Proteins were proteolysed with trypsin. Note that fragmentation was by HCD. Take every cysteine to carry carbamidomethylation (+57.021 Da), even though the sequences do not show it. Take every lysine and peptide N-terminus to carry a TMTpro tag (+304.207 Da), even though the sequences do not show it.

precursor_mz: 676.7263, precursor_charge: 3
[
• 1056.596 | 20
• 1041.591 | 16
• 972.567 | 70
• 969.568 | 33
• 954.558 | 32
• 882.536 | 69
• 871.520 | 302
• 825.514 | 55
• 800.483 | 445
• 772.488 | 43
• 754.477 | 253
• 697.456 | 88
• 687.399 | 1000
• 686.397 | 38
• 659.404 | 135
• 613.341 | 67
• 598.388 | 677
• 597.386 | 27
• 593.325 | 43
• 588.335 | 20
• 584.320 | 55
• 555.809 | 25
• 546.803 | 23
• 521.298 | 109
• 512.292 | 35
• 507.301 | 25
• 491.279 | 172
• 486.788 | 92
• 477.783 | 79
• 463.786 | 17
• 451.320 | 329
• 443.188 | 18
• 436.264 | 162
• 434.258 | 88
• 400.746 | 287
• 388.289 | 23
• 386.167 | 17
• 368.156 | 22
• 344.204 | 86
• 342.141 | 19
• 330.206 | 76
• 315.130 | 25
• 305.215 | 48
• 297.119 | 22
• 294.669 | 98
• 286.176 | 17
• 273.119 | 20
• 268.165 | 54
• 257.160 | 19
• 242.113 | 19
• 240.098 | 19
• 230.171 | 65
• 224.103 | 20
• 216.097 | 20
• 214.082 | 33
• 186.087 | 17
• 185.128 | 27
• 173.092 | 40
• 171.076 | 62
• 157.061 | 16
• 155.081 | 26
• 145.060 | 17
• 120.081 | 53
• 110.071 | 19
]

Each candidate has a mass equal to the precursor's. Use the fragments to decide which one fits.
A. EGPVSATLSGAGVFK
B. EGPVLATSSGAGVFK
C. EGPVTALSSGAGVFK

EGPVLATSSGAGVFK, candidate B.

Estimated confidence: 0.99
Ions assigned: 687.40 is b4+, 598.39 is y2+, 800.48 is b5+, 451.32 is y1+, 871.52 is b6+, 754.48 is y4+, 491.28 is b2+, 659.40 is a4+, 697.46 is y3+, 434.26 is b1+, 972.57 is b7+, 882.54 is y6+, 825.51 is y5+, 268.17 is internal LAT-H2O, 120.08 is immonium F, 305.22 is tag ion, 772.49 is a5+, 173.09 is internal AT, 969.57 is y7+, 954.56 is b7-H2O+, 185.13 is internal LA, 155.08 is internal GP, 588.34 is b3+, 216.10 is internal SGA, 1056.60 is y8+, 273.12 is internal SGAG, 286.18 is internal LAT, 145.06 is internal SG, 186.09 is internal GAG, 1041.59 is b8-H2O+